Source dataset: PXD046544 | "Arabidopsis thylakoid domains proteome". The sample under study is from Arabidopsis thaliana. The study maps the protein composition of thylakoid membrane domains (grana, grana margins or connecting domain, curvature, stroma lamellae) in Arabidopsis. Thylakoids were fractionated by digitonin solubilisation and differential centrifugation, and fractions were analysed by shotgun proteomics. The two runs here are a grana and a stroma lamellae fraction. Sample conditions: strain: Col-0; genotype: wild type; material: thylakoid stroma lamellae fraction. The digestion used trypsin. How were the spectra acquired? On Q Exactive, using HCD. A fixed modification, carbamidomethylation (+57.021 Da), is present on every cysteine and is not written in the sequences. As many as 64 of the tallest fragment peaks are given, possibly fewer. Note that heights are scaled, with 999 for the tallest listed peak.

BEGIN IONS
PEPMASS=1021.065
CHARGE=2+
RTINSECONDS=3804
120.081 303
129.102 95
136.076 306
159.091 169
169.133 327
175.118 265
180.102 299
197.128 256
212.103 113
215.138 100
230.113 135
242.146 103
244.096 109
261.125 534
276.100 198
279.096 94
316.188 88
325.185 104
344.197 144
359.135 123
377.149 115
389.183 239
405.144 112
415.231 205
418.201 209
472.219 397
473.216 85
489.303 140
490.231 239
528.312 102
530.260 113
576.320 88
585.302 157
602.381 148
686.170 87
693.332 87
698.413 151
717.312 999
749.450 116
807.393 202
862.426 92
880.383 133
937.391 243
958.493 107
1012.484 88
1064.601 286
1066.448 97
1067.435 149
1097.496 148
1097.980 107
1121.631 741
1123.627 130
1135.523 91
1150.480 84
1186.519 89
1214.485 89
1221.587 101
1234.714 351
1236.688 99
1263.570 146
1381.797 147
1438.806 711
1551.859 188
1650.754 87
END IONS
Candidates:
* IM(ox)QTIGFLGPAFFLTQLK - 99%
PTMs: oxidation on M2
Molecular formula: C98H153N21O24S
Monoisotopic mass: 2040.1118 Da
Cleavages seen: 11 of 17
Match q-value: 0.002
Order taken from the database: I1-M2, P10-F12, T15-K18
Fragment assignments: 120.081 is immonium F; 129.102 is y1-H2O; 197.128 is b2-CH4SO; 261.125 is b2; 325.185 is b3-CH4SO; 359.135 is internal-M(ox)QT-H2O; 377.149 is internal-M(ox)QT; 389.183 is b3; 415.231 is internal-FLGP; 472.219 is b4-H2O; 489.303 is y4; 490.231 is b4; 585.302 is b5-H2O; 602.381 is y5; 749.450 is y6; 807.393 is b7; 1064.601 is y9; 1121.631 is y10; 1234.714 is y11; 1381.797 is y12; 1438.806 is y13; 1551.859 is y14